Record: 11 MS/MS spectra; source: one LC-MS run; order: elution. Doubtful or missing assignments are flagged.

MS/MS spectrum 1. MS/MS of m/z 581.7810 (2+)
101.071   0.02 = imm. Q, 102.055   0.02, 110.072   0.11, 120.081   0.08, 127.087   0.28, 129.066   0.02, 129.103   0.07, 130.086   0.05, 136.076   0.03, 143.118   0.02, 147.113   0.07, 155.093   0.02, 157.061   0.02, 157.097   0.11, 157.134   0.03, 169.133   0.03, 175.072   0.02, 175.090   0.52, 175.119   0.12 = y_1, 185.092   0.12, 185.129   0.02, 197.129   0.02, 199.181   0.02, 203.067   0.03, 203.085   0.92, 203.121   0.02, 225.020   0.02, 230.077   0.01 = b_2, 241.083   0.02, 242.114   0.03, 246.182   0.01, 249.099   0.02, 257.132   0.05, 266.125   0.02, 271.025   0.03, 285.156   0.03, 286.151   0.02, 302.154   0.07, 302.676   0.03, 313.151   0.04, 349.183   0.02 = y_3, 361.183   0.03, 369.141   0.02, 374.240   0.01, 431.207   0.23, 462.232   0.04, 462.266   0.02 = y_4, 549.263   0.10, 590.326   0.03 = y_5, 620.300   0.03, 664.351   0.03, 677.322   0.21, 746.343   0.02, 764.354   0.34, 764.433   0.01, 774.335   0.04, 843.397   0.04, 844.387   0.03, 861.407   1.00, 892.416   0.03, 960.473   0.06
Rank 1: DNDQVQLSSR selected as M+1 60%

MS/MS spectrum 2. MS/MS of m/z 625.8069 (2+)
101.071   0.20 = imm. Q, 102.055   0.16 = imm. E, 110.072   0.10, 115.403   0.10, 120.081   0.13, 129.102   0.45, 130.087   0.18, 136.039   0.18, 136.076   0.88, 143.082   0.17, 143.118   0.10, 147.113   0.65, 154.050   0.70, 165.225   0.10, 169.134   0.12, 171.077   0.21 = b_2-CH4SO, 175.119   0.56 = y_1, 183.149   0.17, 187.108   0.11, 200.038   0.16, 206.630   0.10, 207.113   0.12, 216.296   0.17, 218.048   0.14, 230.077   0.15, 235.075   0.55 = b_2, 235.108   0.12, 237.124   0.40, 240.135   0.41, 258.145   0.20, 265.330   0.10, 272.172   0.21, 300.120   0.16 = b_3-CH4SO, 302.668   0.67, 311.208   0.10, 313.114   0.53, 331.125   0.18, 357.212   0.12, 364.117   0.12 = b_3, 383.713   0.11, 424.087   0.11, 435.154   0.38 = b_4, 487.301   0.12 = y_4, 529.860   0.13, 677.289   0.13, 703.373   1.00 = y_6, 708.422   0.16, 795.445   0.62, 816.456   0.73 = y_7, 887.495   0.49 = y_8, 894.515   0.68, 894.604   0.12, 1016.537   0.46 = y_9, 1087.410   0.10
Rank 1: SM(+15.99)EAIN(+0.98)TQALR 80%; SM(+15.99)EAINTQ(+0.98)ALR 15%
The fragments leave the site open.

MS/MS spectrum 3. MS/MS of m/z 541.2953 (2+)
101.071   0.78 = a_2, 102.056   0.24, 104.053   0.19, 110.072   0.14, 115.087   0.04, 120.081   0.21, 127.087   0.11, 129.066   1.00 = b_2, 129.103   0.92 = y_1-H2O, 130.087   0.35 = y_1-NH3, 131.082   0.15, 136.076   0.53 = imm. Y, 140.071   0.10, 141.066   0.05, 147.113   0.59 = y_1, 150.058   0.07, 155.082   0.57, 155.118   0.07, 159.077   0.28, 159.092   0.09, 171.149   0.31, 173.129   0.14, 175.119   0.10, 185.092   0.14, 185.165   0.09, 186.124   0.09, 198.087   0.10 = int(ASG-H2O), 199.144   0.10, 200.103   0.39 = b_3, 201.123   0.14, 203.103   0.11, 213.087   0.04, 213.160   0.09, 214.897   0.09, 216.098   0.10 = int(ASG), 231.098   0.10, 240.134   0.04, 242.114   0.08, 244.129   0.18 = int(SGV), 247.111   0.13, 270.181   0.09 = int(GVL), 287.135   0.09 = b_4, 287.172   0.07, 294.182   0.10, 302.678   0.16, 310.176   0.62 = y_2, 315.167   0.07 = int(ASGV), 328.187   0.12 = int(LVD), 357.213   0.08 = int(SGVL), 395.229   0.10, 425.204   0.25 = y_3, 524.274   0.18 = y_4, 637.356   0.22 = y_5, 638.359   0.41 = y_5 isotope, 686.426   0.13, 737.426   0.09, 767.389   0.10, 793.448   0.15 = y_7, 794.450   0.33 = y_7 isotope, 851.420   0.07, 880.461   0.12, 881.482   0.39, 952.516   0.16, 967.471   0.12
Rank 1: GAASGVLVDYK selected as M+2 99%
Chemical formula: C48H78N12O16
Theoretical neutral mass: 1078.5659 Da
Explained intensity: 57%
Bonds covered: 8 of 10

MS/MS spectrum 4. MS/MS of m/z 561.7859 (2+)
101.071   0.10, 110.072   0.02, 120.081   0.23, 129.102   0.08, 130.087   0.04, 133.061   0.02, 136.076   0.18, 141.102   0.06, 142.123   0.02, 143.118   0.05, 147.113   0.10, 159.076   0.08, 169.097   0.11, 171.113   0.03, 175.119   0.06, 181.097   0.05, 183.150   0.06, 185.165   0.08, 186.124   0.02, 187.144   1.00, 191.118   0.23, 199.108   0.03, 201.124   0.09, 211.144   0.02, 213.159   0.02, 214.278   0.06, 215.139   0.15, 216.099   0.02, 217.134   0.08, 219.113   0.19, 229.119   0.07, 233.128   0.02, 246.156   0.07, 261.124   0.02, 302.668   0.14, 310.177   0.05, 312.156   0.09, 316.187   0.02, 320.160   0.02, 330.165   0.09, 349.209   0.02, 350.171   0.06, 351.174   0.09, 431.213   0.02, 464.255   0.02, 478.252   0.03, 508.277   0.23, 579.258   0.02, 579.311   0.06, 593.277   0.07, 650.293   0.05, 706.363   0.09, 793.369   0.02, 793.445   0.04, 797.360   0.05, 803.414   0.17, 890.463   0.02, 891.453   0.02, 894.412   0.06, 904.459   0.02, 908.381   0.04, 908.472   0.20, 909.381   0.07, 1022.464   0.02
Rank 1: unassigned

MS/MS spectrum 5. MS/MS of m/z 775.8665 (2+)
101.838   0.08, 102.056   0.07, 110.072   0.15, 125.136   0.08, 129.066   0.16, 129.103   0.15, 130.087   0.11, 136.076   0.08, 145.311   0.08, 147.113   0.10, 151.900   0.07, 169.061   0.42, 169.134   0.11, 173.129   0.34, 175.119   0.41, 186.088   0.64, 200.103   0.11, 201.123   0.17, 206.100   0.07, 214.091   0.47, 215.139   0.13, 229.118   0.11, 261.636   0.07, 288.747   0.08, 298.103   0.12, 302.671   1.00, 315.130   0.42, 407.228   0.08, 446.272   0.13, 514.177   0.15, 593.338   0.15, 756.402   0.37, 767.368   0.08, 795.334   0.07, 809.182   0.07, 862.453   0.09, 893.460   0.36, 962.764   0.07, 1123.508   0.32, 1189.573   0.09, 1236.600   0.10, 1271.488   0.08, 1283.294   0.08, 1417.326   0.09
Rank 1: none found

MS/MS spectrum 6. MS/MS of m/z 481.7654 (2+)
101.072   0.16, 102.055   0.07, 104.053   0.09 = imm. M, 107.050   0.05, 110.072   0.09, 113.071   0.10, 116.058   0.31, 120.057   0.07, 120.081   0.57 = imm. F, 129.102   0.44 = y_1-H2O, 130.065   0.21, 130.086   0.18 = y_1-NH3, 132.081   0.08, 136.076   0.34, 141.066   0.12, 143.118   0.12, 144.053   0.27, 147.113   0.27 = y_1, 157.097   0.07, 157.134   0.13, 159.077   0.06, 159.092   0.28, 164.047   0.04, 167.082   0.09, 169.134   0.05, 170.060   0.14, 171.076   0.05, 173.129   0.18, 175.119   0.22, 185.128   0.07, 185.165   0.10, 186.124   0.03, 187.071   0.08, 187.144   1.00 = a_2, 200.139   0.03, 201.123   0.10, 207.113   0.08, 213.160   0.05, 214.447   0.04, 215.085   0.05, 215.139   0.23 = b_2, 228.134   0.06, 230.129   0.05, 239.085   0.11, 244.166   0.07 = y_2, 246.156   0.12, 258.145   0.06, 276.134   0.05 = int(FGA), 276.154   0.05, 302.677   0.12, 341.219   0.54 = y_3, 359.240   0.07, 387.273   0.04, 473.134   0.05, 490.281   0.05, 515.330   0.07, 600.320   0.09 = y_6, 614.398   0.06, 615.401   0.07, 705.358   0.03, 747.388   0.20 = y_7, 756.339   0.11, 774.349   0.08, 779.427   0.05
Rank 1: TLFGAMPPK selected as M+1 99%
Chemical formula: C45H72N10O11S
Theoretical neutral mass: 960.5103 Da
Explained intensity: 42%
Bonds covered: 5 of 8

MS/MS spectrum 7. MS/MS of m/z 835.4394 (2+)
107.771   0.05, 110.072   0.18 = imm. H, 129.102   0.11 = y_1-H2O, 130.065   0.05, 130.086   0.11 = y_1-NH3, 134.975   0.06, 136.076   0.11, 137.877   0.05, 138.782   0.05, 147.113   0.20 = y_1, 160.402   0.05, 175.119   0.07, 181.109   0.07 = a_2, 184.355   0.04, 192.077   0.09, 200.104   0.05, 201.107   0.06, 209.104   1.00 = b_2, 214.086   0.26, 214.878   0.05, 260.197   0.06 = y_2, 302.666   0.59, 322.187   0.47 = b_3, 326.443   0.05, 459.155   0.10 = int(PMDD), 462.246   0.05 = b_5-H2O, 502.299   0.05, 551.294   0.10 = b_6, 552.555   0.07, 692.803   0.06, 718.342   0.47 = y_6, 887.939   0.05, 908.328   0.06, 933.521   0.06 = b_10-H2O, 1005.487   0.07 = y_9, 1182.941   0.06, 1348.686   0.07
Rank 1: AHLTGAISTVPMDDIK selected as M+1 90%
Chemical formula: C72H121N19O24S
Theoretical neutral mass: 1667.8553 Da
Explained intensity: 59%
Bonds covered: 7 of 15

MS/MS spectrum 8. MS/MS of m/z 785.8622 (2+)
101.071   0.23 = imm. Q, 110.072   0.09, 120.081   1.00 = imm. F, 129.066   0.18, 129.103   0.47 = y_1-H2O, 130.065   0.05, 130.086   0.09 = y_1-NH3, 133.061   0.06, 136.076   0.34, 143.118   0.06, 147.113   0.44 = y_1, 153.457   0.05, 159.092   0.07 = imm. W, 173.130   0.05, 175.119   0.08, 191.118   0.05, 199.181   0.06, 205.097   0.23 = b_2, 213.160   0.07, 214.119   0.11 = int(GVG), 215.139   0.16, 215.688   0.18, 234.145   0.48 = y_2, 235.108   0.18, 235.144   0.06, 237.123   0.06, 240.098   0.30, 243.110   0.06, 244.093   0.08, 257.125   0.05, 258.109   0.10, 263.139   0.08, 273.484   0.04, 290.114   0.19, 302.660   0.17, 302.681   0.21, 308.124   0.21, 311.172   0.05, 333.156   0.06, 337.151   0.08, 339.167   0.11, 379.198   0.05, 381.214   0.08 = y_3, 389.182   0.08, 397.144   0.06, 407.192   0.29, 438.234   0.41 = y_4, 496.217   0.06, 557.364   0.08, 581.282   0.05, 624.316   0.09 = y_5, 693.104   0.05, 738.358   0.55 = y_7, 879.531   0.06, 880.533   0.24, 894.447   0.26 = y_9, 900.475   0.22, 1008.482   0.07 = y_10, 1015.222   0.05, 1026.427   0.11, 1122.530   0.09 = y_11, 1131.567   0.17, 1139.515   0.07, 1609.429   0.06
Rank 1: FGDQNNGVGGWGFSK selected as M+1 98%
Chemical formula: C70H96N20O22
Theoretical neutral mass: 1568.7008 Da
Explained intensity: 47%
Bonds covered: 10 of 14

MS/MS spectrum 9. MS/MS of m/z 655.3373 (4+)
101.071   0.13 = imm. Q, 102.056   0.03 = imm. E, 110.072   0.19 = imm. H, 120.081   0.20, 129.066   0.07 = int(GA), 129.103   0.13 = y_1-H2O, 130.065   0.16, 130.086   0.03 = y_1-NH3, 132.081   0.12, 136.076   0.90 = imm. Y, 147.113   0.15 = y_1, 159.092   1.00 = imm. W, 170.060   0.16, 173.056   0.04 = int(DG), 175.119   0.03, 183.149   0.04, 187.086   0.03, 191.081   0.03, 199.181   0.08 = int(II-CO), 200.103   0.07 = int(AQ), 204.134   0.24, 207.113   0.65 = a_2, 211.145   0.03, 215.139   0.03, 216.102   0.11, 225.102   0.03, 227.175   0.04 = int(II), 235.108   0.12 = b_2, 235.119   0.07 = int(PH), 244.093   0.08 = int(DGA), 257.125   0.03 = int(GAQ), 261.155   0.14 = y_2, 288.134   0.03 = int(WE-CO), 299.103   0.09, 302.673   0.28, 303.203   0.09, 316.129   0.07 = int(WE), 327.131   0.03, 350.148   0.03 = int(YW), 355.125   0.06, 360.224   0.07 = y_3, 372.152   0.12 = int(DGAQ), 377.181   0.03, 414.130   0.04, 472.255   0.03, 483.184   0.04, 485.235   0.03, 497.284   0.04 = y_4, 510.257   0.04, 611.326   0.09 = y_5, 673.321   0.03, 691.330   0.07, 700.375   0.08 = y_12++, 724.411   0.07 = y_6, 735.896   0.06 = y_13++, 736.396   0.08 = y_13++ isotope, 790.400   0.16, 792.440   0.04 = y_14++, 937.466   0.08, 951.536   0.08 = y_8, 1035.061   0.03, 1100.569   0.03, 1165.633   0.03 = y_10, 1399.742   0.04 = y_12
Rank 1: AYWEDGAQIIAPHDVNIINHVNK selected as M+1 98%
Chemical formula: C118H177N33O35
Theoretical neutral mass: 2616.3085 Da
Explained intensity: 67%
Bonds covered: 12 of 22

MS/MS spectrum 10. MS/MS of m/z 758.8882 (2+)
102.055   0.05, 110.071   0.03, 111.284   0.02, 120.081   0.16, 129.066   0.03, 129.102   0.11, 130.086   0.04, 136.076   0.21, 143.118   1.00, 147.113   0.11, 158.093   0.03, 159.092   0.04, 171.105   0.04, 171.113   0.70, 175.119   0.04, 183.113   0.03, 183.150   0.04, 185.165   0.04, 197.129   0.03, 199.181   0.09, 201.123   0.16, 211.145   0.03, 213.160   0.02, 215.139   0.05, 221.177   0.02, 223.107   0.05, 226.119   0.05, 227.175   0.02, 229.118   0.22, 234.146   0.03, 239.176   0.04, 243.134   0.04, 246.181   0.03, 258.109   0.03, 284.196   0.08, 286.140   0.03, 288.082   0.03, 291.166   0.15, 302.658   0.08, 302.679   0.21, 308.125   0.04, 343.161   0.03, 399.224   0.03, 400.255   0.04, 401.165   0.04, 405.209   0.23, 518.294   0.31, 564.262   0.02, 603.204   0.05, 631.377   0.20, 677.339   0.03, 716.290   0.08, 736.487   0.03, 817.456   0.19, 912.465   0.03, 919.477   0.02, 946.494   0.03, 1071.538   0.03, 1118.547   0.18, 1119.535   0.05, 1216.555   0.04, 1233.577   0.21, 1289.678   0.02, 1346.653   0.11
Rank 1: not identified

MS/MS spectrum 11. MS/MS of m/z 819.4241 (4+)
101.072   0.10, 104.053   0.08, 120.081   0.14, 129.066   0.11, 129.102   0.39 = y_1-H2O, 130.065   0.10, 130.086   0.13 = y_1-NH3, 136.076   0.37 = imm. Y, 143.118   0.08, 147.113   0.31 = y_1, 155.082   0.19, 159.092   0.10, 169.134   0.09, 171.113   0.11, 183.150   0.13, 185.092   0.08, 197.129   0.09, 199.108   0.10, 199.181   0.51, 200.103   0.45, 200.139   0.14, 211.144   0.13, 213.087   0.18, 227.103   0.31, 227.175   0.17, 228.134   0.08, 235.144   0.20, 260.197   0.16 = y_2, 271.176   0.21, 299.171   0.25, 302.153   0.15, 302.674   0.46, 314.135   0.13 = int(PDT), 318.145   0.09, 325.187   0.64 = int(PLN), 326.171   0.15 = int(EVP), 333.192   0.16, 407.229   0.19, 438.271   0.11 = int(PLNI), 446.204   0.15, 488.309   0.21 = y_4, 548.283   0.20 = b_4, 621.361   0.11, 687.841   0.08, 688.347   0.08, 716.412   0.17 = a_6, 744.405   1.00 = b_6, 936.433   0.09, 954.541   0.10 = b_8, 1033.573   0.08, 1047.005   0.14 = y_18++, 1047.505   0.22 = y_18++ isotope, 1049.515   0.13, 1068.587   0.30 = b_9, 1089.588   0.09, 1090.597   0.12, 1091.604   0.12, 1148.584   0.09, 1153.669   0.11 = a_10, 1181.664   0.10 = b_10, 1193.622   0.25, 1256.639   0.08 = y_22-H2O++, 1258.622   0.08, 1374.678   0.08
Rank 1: RYEVPVPLNIPDTPTSSEENRLYDVEIK selected as M+1 85%
Chemical formula: C145H229N37O49
Theoretical neutral mass: 3272.6565 Da
Explained intensity: 43%
Bonds covered: 8 of 27

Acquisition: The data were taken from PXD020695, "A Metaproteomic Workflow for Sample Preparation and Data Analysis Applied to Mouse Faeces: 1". Methodological study of metaproteomics on mouse faeces, assessing sample preparation (with or without low speed centrifugation to remove debris) and data analysis strategies such as metagenome-derived versus single-organism databases and one- versus two-step searches. Metaproteome results are compared with metagenome taxonomy and function. Faecal microbial cells extracted in phosphate/Tween buffer, SDS lysis with bead beating, acetone/methanol precipitation, LysC/trypsin digestion, C18 StageTips; EASY-nLC 1200 with 20 cm C18 column, 113 min gradient, Q Exactive HF top-12 DDA with HCD. Recorded for this sample: organism: mouse gut metagenome; material: faeces. Protease used: trypsin. Instrument and fragmentation method: Q Exactive HF, HCD.